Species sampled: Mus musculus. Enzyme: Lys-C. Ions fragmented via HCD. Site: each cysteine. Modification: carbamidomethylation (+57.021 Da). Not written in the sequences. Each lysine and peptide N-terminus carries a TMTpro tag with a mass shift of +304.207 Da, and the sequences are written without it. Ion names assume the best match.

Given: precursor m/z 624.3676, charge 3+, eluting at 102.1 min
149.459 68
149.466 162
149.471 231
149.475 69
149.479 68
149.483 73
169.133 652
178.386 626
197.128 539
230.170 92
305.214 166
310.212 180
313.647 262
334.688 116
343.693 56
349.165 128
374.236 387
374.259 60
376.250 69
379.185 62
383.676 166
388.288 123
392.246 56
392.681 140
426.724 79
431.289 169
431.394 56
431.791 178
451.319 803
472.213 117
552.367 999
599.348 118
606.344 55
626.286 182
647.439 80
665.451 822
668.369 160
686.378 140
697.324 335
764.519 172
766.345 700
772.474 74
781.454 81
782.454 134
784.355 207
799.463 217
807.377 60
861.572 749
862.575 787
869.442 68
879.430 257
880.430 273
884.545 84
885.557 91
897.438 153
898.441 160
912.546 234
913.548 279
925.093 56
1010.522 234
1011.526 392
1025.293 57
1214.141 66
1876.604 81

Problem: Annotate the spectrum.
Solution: y1 +K (451.32) | y2 +T (552.37) | y3 +L (665.45) | y4 +V (764.52) | y5 +P (861.57) | y5^2 (431.29) | b1 +S(+79.97) (472.21) | b3 +PG (626.29) | b4 +A (697.32) | b5 +S (784.36) | b6 +L (897.44) | b7 +L (1010.52) | y3-H2O (647.44) | b4-H3PO4 (599.35) | b5-H3PO4 (686.38) | b5-H2O (766.35) | b6-H3PO4 (799.46) | b6-H2O (879.43) | b7-H3PO4 (912.55) | a6 (869.44) | PV-CO internal (169.13) | PV internal (197.13) | LPV internal (310.21) | intact tag (305.21) | y5^2 isotope (431.79) | y5 isotope (862.58) | b6-H2O isotope (880.43) | b6 isotope (898.44)

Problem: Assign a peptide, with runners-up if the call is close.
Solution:
1. S(+79.97)PGASLLPVLTK, 0.99